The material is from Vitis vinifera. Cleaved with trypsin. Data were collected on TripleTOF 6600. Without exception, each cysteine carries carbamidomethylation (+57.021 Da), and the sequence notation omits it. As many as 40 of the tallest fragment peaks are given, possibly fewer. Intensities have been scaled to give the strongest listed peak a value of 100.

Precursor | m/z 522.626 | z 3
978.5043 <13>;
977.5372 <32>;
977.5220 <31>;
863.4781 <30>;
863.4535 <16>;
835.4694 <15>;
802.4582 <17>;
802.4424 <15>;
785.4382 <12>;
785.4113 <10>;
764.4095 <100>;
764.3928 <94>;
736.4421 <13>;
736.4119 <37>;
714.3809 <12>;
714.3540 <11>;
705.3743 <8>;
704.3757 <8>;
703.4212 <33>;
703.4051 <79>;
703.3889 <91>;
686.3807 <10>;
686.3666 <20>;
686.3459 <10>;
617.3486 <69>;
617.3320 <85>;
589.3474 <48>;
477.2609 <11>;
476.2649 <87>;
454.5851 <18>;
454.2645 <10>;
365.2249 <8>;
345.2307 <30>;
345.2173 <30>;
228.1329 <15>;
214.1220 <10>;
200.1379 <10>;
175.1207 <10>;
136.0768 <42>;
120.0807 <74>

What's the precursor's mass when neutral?
By the relation M = (m/z − 1.00728) × 3, M is 1564.856 Da.

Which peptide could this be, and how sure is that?
RPSLYFVNLMAVR
Match probability: 0.99

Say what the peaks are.
  764.41 b6
  703.39 y6
  476.26 y4
  120.08 immonium F
  617.35 b5
  589.35 y5
  136.08 immonium Y
  736.41 a6
  977.52 b8
  863.48 b7
  345.23 y3
  686.37 y6-NH3
  802.46 y7
  228.13 NL internal
  785.44 y7-NH3
  477.26 y4 M+1
  175.12 y1
  200.14 NL-CO internal
  214.12 VN internal
  705.37 y12++

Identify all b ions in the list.
b5, b6, b7 and b8.

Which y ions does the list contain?
y1, y3, y4, y5, y6, y7 and y12.

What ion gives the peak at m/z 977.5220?
The ion b8 gives the peak at m/z 977.5220; it corresponds to the first 8 residues (RPSLYFVN), charge 1+.